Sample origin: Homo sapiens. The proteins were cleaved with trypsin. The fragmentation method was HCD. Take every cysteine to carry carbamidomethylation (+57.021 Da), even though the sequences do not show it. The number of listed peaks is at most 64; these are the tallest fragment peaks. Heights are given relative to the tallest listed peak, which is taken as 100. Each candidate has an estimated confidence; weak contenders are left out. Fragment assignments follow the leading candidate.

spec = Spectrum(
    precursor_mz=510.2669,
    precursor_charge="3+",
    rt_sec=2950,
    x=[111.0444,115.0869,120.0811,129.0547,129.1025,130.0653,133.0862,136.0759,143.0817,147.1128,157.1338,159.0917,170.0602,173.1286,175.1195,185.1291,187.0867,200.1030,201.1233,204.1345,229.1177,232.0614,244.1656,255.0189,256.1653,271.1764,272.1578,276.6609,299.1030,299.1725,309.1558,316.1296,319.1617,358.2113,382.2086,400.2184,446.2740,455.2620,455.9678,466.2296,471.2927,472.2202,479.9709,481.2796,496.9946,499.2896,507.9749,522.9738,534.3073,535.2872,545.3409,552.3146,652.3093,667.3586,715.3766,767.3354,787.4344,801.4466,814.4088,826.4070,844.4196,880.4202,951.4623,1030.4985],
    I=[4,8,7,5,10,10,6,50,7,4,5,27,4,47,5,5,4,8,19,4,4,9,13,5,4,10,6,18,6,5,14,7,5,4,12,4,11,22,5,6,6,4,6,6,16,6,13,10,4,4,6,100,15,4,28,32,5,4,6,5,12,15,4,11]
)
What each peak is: 147.1128 is y1, 244.1656 is y2, 358.2113 is y3, 455.2620 is y4, 552.3146 is y5, 276.6609 is y5++, 715.3766 is y6, 844.4196 is y7, 1030.4985 is y8, 201.1233 is b2, 272.1578 is b3, 400.2184 is b5, 499.2896 is b6, 814.4088 is b8, 129.1025 is y1-H2O, 535.2872 is y5-NH3, 826.4070 is y7-H2O, 382.2086 is b5-H2O, 481.2796 is b6-H2O, 667.3586 is b7-H2O, 173.1286 is a2, 471.2927 is a6, 115.0869 is int(AA-CO), 143.0817 is int(AA), 157.1338 is int(LA-CO), 185.1291 is int(LA), 200.1030 is int(AAG), 256.1653 is int(LAA), 299.1725 is int(AAGV), 309.1558 is int(PPN), 316.1296 is int(WE), 472.2202 is int(GVWE), 136.0759 is imm Y, 159.0917 is imm W
Assignment: SLAAGVWEYPPNPK
P(correct): 99%
Modified residues: none
Chemical formula: C72H105N17O20
Calculated monoisotopic mass: 1527.7722 Da
Cleavages seen: 11 of 13
Protein match: Vasculin (GPBP1, Q86WP2)
Protein positions: 153-166
Organism: Homo sapiens
Residues the ladder does not order: S1-L2, A4-G5